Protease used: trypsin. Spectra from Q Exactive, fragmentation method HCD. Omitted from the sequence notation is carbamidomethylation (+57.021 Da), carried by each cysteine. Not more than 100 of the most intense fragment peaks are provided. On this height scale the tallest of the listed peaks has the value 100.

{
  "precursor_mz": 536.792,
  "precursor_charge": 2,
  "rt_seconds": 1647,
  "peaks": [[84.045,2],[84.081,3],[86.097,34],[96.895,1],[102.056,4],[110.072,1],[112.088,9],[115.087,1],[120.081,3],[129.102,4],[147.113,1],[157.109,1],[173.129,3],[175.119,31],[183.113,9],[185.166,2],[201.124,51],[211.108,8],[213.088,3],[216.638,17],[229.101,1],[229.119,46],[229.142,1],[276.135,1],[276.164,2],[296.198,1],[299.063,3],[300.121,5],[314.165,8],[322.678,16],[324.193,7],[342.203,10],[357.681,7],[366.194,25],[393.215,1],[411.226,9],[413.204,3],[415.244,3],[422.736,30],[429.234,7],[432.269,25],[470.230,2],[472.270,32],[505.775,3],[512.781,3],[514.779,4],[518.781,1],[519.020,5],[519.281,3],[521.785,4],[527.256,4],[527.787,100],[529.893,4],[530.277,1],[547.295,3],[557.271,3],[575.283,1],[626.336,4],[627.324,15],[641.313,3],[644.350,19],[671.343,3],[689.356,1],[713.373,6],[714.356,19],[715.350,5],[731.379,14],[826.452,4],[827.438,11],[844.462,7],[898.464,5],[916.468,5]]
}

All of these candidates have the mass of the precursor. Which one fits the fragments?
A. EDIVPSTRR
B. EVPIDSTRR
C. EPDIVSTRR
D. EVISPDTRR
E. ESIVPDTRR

The peptide is EVISPDTRR (D). b and y ion matches: 5 for A, 8 for B, 5 for C, 15 for D and 9 for E.

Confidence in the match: firm, 99%
Peaks accounted for: 175.119 = y1 | 432.269 = y3 | 547.295 = y4 | 644.350 = y5 | 322.678 = y5^2+ | 731.379 = y6 | 366.194 = y6^2+ | 844.462 = y7 | 422.736 = y7^2+ | 472.270 = y8^2+ | 229.119 = b2 | 342.203 = b3 | 429.234 = b4 | 641.313 = b6 | 898.464 = b8 | 157.109 = y1-H2O | 415.244 = y3-NH3 | 626.336 = y5-H2O | 627.324 = y5-NH3 | 314.165 = y5-NH3^2+ | 713.373 = y6-H2O | 714.356 = y6-NH3 | 357.681 = y6-NH3^2+ | 826.452 = y7-H2O | 827.438 = y7-NH3 | 211.108 = b2-H2O | 324.193 = b3-H2O | 411.226 = b4-H2O | 102.056 = a1 | 201.124 = a2 | 527.787 = precursor-H2O^2+ | 213.088 = int(PD) | 300.121 = int(SPD) | 413.204 = int(ISPD) | 84.045 = imm E-H2O | 86.097 = imm L/I | 112.088 = imm R-NH3